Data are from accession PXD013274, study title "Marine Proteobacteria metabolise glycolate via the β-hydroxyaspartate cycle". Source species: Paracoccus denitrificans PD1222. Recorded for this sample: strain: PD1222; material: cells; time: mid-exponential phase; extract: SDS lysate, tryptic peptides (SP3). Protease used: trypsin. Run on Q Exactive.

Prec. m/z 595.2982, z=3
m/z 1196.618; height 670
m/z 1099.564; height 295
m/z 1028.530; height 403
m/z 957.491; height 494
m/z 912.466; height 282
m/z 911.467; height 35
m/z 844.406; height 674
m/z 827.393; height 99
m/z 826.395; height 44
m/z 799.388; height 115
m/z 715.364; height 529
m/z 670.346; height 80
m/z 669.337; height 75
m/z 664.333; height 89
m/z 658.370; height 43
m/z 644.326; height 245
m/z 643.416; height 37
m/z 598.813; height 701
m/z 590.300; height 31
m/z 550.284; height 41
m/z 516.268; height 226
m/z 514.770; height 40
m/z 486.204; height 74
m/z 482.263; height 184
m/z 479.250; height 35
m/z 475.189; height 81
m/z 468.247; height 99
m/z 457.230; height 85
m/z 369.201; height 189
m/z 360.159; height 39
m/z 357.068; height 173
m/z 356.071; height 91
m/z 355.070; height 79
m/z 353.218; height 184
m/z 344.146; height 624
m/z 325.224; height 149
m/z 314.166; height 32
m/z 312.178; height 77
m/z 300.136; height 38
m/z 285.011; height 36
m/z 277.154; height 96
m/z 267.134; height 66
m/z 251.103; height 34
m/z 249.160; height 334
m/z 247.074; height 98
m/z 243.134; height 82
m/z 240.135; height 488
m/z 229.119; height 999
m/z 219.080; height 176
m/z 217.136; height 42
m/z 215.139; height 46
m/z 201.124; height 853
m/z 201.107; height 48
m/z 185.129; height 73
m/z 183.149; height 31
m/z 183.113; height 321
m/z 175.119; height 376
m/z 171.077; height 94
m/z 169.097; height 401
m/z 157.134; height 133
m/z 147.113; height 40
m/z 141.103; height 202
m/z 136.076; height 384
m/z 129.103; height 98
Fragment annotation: y1 (175.119) | y2 (312.178) | y3 (369.201) | y4 (516.268) | y5 (644.326) | y6 (715.364) | y7 (844.406) | y8 (957.491) | y8++ (479.250) | y9 (1028.530) | y9++ (514.770) | y10 (1099.564) | y10++ (550.284) | y11 (1196.618) | y11++ (598.813) | y12++ (664.333) | b2 (229.119) | b4 (457.230) | b8 (827.393) | y7-H2O (826.395) | y11-NH3++ (590.300) | a2 (201.124) | PA-CO internal (141.103) | AL-CO internal (157.134) | PA internal (169.097) | AL internal (185.129) | LE-CO internal (215.139) | DM-CO internal (219.080) | PAA internal (240.135) | LE internal (243.134) | DM internal (247.074) | MPA internal (300.136) | DID internal (344.146) | PAAL internal (353.218) | IDM internal (360.159) | DIDM internal (475.189) | PAALE internal (482.263)
Peptide: IDIDMPAALEAQFGHR (99%)
PTMs: none
Molecular formula: C78H122N22O24S
Theoretical neutral mass: 1782.8723 Da
Intensity explained: 77%
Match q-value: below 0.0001
From protein: MOSC domain containing protein (Pden_0878, A1B0E5)
Position in protein: 215-230
Taxon: Paracoccus denitrificans
Order taken from the database: I1-D2, I3-D4